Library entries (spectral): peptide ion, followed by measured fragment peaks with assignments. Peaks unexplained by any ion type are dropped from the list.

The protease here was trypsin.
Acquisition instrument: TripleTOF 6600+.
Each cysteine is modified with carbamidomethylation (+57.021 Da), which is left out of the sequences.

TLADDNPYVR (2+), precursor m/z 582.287
175.1186 3 y(1)
185.1260 2 int. LA
187.1432 53 a(2)
215.1397 35 b(2)
268.1622 2 b(3)-H2O
274.1875 2 y(2)
286.1705 8 b(3)
302.0956 2 int. ADD
401.2021 4 b(4)
475.2143 2 y(8)²⁺
534.2966 11 y(4)
648.3514 8 y(5)
763.3675 13 y(6)
878.3979 28 y(7)
949.4341 100 y(8)
Est. probability: 0.99